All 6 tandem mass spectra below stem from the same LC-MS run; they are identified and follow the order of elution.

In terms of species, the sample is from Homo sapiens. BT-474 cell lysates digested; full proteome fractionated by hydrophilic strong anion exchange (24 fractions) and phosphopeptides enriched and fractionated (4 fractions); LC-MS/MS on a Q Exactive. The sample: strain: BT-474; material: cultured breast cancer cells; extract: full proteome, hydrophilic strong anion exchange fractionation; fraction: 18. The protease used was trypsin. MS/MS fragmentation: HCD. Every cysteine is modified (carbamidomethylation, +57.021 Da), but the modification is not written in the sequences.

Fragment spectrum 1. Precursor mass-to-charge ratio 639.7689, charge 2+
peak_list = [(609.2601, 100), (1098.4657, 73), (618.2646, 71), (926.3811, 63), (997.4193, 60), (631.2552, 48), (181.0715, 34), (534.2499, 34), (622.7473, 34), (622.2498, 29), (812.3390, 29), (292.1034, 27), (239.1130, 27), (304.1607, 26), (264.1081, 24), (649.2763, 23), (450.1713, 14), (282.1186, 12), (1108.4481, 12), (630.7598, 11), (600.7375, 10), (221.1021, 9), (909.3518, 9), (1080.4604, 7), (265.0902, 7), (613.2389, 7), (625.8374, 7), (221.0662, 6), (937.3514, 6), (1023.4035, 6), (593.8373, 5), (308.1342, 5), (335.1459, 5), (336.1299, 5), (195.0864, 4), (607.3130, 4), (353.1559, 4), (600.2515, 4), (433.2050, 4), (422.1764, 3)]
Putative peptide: [Carbamyl]-HTANYDTEER (99%)
Theoretical neutral mass: 1277.5273 Da
Mass error: -3.1 ppm
Protein's organism: Homo sapiens
Fragment annotation: b(1) 181.0715; b(2)-18 264.1081; b(2) 282.1186; y(2) 304.1607; b(3)-18 335.1459; b(3) 353.1559; y(3) 433.2050; b(4)-17 450.1713; y(4) 534.2499; b(5)-17 613.2389; parent-18^2 630.7598; parent-17^2 631.2552; y(5) 649.2763; y(6) 812.3390; y(7)-17 909.3518; y(7) 926.3811; y(8) 997.4193; y(9)-18 1080.4604; y(9) 1098.4657

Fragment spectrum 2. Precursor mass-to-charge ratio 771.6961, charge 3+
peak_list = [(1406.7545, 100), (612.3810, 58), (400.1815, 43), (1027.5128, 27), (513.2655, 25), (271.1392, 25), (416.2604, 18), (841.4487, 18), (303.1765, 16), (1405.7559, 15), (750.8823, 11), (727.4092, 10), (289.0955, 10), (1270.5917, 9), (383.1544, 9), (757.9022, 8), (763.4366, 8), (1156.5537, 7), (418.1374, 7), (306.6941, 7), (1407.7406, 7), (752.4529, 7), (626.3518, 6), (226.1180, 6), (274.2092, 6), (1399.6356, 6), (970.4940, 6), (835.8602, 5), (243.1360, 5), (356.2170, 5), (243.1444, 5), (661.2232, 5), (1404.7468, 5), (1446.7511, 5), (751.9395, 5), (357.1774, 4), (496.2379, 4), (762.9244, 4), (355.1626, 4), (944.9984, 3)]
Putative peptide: [Carbamyl]-NIELICQENEGENDPVLQR (99%)
Theoretical neutral mass: 2312.0703 Da
Mass error: -1.6 ppm
Protein's organism: Homo sapiens
Fragment annotation: a(2) 243.1444; b(2) 271.1392; int CQ 289.0955; y(2) 303.1765; y(5)^2 306.6941; int IEL 356.2170; b(3)-17 383.1544; b(3) 400.1815; y(3) 416.2604; int CQE 418.1374; b(4)-17 496.2379; b(4) 513.2655; y(5) 612.3810; b(5) 626.3518; y(6) 727.4092; y(14)-17^2 835.8602; y(7) 841.4487; y(8) 970.4940; y(9) 1027.5128; y(10) 1156.5537; y(11) 1270.5917; y(12) 1399.6356

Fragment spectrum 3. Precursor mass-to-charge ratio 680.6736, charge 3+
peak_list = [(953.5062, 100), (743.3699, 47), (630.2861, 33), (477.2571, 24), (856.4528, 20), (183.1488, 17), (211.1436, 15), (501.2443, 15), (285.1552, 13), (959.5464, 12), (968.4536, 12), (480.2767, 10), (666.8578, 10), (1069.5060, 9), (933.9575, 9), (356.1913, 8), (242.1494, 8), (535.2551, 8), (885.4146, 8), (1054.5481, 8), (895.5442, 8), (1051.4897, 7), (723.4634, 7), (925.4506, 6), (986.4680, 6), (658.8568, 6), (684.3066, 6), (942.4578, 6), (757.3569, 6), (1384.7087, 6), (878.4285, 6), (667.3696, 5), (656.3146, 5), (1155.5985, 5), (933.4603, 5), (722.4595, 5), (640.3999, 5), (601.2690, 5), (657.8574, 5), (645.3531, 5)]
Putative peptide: [Carbamyl]-LQAYHTQTTPLIEYYR (99%)
Theoretical neutral mass: 2039.0112 Da
Mass error: -6.0 ppm
Protein's organism: Homo sapiens
Fragment annotation: int PL-28 183.1488; int PL 211.1436; b(2) 285.1552; b(3) 356.1913; y(7)^2 477.2571; y(3) 501.2443; b(9)-18^2 535.2551; y(4) 630.2861; b(5) 656.3146; y(5) 743.3699; b(6) 757.3569; y(6) 856.4528; y(14)^2 878.4285; b(7) 885.4146; b(15)^2 933.4603; y(15)-17^2 933.9575; y(15)^2 942.4578; y(7) 953.5062; b(8)-18 968.4536; b(8) 986.4680; y(8) 1054.5481; b(9)-18 1069.5060; y(9) 1155.5985; y(11) 1384.7087

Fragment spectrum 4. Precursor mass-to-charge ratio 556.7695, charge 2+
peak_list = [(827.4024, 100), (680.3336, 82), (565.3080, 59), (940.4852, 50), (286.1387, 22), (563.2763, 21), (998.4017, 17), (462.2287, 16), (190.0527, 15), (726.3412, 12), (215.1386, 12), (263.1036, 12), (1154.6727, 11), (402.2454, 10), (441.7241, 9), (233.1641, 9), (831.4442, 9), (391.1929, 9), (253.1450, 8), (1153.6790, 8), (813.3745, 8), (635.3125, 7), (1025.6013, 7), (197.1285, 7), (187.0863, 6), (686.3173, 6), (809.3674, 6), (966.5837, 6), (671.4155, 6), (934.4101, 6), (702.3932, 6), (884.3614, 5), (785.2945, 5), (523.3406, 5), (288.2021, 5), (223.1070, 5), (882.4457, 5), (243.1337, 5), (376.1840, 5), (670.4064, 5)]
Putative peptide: [Carbamyl]-ELFDYNLR (99%)
Theoretical neutral mass: 1111.5298 Da
Mass error: -4.8 ppm
Protein's organism: Homo sapiens
Fragment annotation: int FD 263.1036; b(2) 286.1387; y(2) 288.2021; int LFD 376.1840; y(3) 402.2454; y(7)-17^2 462.2287; y(4) 565.3080; y(5) 680.3336; y(6) 827.4024; y(7) 940.4852

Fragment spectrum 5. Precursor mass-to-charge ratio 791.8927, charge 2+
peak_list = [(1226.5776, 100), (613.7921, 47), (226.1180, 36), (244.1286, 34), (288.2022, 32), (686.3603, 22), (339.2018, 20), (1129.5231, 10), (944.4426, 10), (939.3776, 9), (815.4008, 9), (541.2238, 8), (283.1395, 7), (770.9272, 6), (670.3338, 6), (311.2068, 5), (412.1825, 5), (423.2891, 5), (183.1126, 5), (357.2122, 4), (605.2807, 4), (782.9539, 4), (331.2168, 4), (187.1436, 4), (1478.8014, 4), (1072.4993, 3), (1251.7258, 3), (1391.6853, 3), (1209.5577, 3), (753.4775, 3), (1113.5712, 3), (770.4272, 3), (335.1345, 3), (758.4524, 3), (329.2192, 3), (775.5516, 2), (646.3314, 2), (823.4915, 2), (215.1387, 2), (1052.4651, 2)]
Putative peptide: [Carbamyl]-VTLPGQEEPWDIR (99%)
Theoretical neutral mass: 1581.7787 Da
Mass error: -5.0 ppm
Protein's organism: Homo sapiens
Fragment annotation: int TL-28 187.1436; int TL 215.1387; b(2)-18 226.1180; b(2) 244.1286; int PGQ 283.1395; y(2) 288.2022; a(3) 329.2192; b(3)-18 339.2018; b(3) 357.2122; int PGQE 412.1825; int PGQEE 541.2238; y(10)-17^2 605.2807; y(10)^2 613.7921; y(11)^2 670.3338; y(5) 686.3603; y(6) 815.4008; y(7) 944.4426; y(8) 1072.4993; y(9) 1129.5231; y(10)-17 1209.5577; y(10) 1226.5776

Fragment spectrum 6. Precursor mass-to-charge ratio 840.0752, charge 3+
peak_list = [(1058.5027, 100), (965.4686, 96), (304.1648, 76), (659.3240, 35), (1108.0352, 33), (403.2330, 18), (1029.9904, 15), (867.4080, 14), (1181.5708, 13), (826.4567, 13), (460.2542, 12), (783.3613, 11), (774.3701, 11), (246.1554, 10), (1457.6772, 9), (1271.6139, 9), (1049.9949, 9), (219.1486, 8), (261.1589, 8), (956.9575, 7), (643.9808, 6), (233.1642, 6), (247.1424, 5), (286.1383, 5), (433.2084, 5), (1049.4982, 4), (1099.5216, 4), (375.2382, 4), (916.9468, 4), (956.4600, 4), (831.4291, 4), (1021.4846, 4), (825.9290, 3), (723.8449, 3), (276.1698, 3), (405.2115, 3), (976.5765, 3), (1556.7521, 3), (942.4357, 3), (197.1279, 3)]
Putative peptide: [Carbamyl]-LFVGEPVWTAYNRPADHFEAR (99%)
Theoretical neutral mass: 2517.2189 Da
Mass error: -6.0 ppm
Protein's organism: Homo sapiens
Fragment annotation: int PV 197.1279; int FV-28 219.1486; y(2) 246.1554; int FV 247.1424; a(2) 276.1698; int VGE 286.1383; b(2) 304.1648; a(3) 375.2382; b(3) 403.2330; int FVGE 433.2084; b(4) 460.2542; y(5) 659.3240; y(12)^2 723.8449; y(13)^2 774.3701; y(14)^2 867.4080; y(15)^2 916.9468; y(8) 942.4357; y(16)-18^2 956.4600; y(16)-17^2 956.9575; y(16)^2 965.4686; y(17)-17^2 1021.4846; y(17)^2 1029.9904; y(18)-18^2 1049.4982; y(18)-17^2 1049.9949; y(18)^2 1058.5027; y(19)-17^2 1099.5216; y(19)^2 1108.0352; y(20)^2 1181.5708